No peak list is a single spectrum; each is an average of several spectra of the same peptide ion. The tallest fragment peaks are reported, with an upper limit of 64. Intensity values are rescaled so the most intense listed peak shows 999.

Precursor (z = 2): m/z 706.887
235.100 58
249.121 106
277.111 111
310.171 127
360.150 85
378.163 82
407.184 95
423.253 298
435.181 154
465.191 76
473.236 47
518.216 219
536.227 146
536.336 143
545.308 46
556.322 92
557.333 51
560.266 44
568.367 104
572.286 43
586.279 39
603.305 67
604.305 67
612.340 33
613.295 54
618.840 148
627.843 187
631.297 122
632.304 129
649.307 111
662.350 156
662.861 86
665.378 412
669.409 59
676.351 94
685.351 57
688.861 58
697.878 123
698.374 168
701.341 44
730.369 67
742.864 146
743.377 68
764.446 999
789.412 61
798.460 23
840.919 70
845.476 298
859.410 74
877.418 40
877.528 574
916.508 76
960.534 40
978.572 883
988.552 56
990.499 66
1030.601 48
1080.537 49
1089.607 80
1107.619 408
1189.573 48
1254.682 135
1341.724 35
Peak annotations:
310.171	y2 +YK
423.253	y3 +I
536.336	y4 +L
665.378	y5 +E
764.446	y6 +V
877.528	y7 +I
978.572	y8 +T
1107.619	y9 +E
1254.682	y10 +F
627.843	y10^2
1341.724	y11 +S
435.181	b4
536.227	b5 +T
649.307	b6 +I
877.418	b8 +VE
990.499	b9 +L
1089.607	y9-H2O
545.308	y9-H2O^2
618.840	y10-H2O^2
662.350	y11-H2O^2
518.216	b5-H2O
631.297	b6-H2O
730.369	b7-H2O
859.410	b8-H2O
407.184	a4
697.878	precursor-H2O^2
235.100	int. SF
249.121	int. FE-CO
277.111	int. FE
360.150	int. FET-H2O
378.163	int. FET
465.191	int. SFET
662.861	y11-H2O^2 M+1
698.374	precursor-H2O^2 M+1
Possible peptides:
1) ASFETIVELIYK, almost certain, 99%
Modified residues: none
Molecular formula: C67H105N13O20
Explained intensity: 76%

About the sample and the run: Taxonomy: Zea mays. Fragmentation = CID.